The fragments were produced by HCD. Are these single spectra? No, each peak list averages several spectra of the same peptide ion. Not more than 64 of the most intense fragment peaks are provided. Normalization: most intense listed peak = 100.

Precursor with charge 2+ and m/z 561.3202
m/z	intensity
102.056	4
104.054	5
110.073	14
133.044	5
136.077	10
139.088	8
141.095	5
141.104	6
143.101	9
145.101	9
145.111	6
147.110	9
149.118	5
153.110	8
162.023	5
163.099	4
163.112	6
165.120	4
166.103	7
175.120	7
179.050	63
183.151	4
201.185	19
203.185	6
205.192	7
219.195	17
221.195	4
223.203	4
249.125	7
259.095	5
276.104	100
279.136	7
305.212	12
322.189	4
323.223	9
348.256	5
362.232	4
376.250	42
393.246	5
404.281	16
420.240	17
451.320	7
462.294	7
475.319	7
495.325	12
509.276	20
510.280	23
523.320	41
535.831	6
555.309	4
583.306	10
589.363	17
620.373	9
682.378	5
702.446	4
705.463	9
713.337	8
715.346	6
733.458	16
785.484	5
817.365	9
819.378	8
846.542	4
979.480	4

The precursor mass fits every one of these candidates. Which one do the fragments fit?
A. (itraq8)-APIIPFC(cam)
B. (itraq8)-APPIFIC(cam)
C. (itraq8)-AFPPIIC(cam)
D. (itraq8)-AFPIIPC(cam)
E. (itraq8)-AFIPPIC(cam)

Selected: D, (itraq8)-AFPIIPC(cam). Matched b and y ions per candidate: 2 for A, 2 for B, 4 for C, 7 for D and 4 for E.

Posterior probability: 0.99
Ion assignments: 179.050 [y1 +C(cam)] | 276.104 [y2 +P] | 376.250 [b1 +(itraq8)-A] | 523.320 [b2 +F] | 620.373 [b3 +P] | 733.458 [b4 +I] | 846.542 [b5 +I] | 348.256 [a1] | 495.325 [a2] | 705.463 [a4] | 133.044 [immonium C(cam)] | 305.212 [cleaved tag]